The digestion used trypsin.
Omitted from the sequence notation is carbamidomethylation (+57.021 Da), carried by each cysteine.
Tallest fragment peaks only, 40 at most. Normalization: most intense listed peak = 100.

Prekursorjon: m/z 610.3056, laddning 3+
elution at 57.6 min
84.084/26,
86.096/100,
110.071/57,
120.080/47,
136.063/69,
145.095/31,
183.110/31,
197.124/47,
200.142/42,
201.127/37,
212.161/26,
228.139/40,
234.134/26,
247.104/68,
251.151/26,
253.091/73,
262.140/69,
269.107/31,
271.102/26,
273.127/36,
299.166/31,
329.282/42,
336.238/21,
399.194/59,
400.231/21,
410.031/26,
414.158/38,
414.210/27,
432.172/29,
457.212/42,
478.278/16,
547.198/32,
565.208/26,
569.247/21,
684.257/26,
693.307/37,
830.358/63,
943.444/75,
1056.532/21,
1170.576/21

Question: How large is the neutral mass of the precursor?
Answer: 1827.895 Da [(m/z − 1.00728) × 3].

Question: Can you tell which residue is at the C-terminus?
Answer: K (lysine).

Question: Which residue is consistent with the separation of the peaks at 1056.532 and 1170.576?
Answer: Gap 114.044: asparagine (N), residue mass 114.043.

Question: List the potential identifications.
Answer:
  (-17.03)-QYVTALNIIHYMHDK (0.99)

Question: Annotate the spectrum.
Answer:
| m/z | ion |
|---|---|
| 84.084 | imm K-NH3 |
| 86.096 | imm L/I |
| 110.071 | imm H |
| 247.104 | a2+ |
| 262.140 | y2+ |
| 299.166 | int(ALN) |
| 399.194 | y3+ |
| 414.210 | int(IHY) |
| 432.172 | int(HYM) |
| 457.212 | b4-H2O+ |
| 478.278 | int(NIIH) |
| 547.198 | int(YMHD) |
| 693.307 | y5+ |
| 830.358 | y6+ |
| 943.444 | y7+ |
| 1056.532 | y8+ |
| 1170.576 | y9+ |